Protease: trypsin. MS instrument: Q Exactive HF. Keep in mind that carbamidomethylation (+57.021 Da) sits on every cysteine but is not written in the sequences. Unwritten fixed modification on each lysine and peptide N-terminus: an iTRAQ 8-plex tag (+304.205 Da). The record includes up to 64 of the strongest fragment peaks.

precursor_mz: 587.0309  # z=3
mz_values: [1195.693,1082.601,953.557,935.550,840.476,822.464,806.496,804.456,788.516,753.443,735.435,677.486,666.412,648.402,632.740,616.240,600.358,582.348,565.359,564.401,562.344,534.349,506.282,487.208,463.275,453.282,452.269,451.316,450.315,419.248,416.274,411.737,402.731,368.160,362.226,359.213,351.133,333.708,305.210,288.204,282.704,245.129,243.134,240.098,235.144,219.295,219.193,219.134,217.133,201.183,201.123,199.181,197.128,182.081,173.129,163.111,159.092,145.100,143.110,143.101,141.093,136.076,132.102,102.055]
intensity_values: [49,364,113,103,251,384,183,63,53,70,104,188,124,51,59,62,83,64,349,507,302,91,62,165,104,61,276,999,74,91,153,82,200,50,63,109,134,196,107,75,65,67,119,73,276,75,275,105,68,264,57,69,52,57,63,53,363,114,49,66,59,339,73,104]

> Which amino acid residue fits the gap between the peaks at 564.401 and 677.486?
The residue mass of leucine or isoleucine (L/I) is 113.084, which matches the gap of 113.085.

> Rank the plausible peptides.
FITSSIELLK, probability 0.99

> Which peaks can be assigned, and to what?
ion	m/z
y1	451.32
y2	564.40
y2++	282.70
y3	677.49
b2	565.36
b3	666.41
b4	753.44
b5	840.48
b6	953.56
b7	1082.60
b8	1195.69
y4-H2O	788.52
b3-H2O	648.40
b4-H2O	735.44
b5-H2O	822.46
b6-H2O	935.55
imm(E)	102.06
cleaved tag	305.21

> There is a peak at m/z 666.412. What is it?
m/z 666.412 represents b3, namely the first 3 residues (FIT), charge 1+.